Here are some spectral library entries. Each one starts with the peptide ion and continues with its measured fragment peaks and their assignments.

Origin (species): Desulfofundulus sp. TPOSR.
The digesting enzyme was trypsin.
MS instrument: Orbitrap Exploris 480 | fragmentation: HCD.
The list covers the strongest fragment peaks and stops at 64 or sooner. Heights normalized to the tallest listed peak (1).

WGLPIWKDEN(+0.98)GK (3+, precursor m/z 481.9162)
120.081 0.07
129.103 0.34 <y1-H2O>
130.066 0.22
130.087 0.07 <y1-NH3>
132.081 0.39
136.076 0.08
143.119 0.22 <int GL-CO>
147.114 0.10 <y1>
159.092 0.96 <W immonium>
170.061 1.00
170.079 0.05
171.114 0.05 <int GL>
175.121 0.04
183.150 0.37 <int LP-CO>
186.124 0.04 <y2-H2O>
187.089 0.04
198.127 0.04
204.135 0.44 <y2>
205.116 0.03
211.145 0.19 <int LP>
227.083 0.15
244.109 0.18 <b2>
268.166 0.05 <int GLP>
272.172 0.03
298.158 0.06
312.173 0.09
315.182 0.04 <int WK>
319.164 0.16 <y3>
340.167 0.20
341.175 0.03
346.670 0.03
397.229 0.05
430.199 0.08 <y4-H2O>
437.221 0.16
439.209 0.07 <y7²⁺>
448.204 0.16 <y4>
466.909 0.05
476.241 0.34 <precursor-NH3³⁺>
488.201 0.07 <int KDEN(+0.98)>
495.748 0.03 <y8²⁺>
496.252 0.04
535.272 0.11 <y9-H2O²⁺>
544.276 0.82 <y9²⁺>
550.304 0.08
563.234 0.31 <y5>
585.376 0.03
598.796 0.03
600.812 0.04 <y10²⁺>
629.324 0.11 <y11²⁺>
629.834 0.09
640.347 0.08 <int PIWKD>
673.318 0.04 <y6-H2O>
674.285 0.12
675.279 0.03
691.327 0.27 <y6>
769.389 0.03 <int PIWKDE>
787.398 0.03
859.401 0.07 <y7-H2O>
877.405 0.51 <y7>
884.420 0.12
990.504 0.10 <y8>
991.495 0.04
1069.552 0.04 <y9-H2O>
1087.545 0.15 <y9>
Certainty: 0.99

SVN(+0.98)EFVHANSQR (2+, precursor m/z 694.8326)
110.071 0.08 <H immonium>
114.091 0.02
120.081 0.05 <F immonium>
129.102 0.03
133.621 0.03
159.097 0.03
159.113 0.64 <a2>
175.120 0.10 <y1>
187.108 0.17 <b2>
199.072 0.04
217.083 0.11 <int N(+0.98)E-CO>
219.150 0.03
237.135 0.02 <int VH>
245.078 0.12 <int N(+0.98)E>
277.118 0.02 <int EF>
289.157 0.03
303.177 0.02 <y2>
347.126 0.02
356.680 0.28 <y6²⁺>
356.733 0.03
364.150 0.02
384.205 0.03 <int FVH>
390.210 0.06 <y3>
392.146 0.16 <int N(+0.98)EF>
406.214 0.11 <y7²⁺>
413.169 0.08 <b4-H2O>
431.179 0.06 <b4>
461.164 0.03
463.224 0.04
479.748 0.20 <y8²⁺>
491.214 0.05 <int VN(+0.98)EF>
504.255 0.18 <y4>
532.245 0.03
535.267 0.12 <y9-H2O²⁺>
544.270 0.29 <y9²⁺>
550.249 0.02 <a5>
560.237 0.06 <b5-H2O>
575.292 0.52 <y5>
578.249 0.04 <b5>
592.782 0.04 <y10-H2O²⁺>
593.275 0.09 <y10-NH3²⁺>
593.768 0.05
601.783 0.91 <y10²⁺>
601.909 0.03
628.273 0.05
651.316 0.09 <y11²⁺>
656.308 0.03
659.304 0.04 <b6-H2O>
677.321 0.05 <b6>
685.822 0.11 <precursor-H2O²⁺>
686.325 0.16 <precursor-NH3²⁺>
712.351 1.00 <y6>
786.385 0.03 <a7>
796.361 0.02 <b7-H2O>
811.420 0.37 <y7>
814.373 0.05 <b7>
885.416 0.02 <b8>
928.391 0.03
941.461 0.02 <y8-NH3>
958.490 0.41 <y8>
1087.527 0.09 <y9>
1184.541 0.02 <y10-H2O>
1185.533 0.06 <y10-NH3>
1202.561 0.57 <y10>
Certainty: 0.99

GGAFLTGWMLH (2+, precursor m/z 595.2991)
108.715 0.07
110.071 0.10 <H immonium>
112.599 0.07
114.175 0.08
120.081 1.00 <F immonium>
144.076 0.07
156.078 0.28 <y1>
172.074 0.15
191.120 0.08
233.165 0.09
260.106 0.09
269.163 0.13 <y2>
279.142 0.08
305.163 0.12
319.143 0.08
464.184 0.09
476.194 0.09
576.599 0.16
634.294 0.20
643.310 0.20 <y5>
687.649 0.10
744.353 0.39 <y6>
745.345 0.14
768.364 0.13
816.374 0.13
856.390 0.08
857.438 0.13 <y7>
864.396 0.24
981.934 0.10
1004.483 0.10
Certainty: 0.99